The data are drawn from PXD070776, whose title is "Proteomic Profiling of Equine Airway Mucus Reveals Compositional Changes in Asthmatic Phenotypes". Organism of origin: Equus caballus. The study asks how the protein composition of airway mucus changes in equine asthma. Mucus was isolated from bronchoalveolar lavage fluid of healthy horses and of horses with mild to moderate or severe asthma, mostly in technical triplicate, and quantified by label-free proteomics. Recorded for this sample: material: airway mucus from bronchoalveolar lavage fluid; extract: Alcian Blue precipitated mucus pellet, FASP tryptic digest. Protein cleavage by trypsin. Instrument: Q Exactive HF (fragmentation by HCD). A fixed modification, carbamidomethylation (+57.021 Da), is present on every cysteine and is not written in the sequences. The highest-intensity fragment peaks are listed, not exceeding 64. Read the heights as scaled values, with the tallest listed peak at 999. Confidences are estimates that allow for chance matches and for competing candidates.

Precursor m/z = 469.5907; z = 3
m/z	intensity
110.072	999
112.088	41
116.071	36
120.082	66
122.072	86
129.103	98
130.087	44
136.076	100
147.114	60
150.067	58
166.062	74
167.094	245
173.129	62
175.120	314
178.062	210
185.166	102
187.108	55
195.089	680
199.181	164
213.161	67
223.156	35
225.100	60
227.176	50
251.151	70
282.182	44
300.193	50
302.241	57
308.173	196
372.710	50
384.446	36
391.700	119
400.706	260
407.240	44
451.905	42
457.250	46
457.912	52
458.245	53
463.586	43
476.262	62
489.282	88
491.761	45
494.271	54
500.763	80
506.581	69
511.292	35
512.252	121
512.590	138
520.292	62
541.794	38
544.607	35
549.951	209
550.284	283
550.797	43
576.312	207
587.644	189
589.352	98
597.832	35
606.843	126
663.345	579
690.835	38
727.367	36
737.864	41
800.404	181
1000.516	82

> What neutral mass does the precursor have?
Result 1405.750 Da; calc: (m/z − 1.00728) × 3.

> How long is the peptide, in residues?
It has 13 residues.

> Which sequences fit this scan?
GHLVSIHSSSLNR - 0.99

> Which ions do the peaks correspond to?
110.07,imm H
195.09,b2
663.35,y6
175.12,y1
400.71,y7++
167.09,a2
576.31,y5
308.17,b3
800.40,y7
606.84,y11++
391.70,y7-H2O++
185.17,int LV-CO
589.35,b6-H2O
489.28,y4
1000.52,y9
500.76,y9++
251.15,int HL
213.16,int LV
476.26,b5-H2O
225.10,int HS
187.11,int VS
494.27,b5
300.19,int LVS
372.71,b7++
457.25,y8++
491.76,y9-H2O++
407.24,b4
282.18,int LVS-H2O
550.80,b11-H2O++
463.59,prec-H2O+++
112.09,imm R-NH3
223.16,int HL-CO
597.83,y11-H2O++

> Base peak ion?
Peak at m/z 110.072, assigned imm H: the immonium ion of histidine.

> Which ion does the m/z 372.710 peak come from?
You are looking at b7++ at m/z 372.710, which corresponds to the first 7 residues (GHLVSIH), charge 2+.

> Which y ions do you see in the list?
y1, y4, y5, y6, y7, y8, y9 and y11.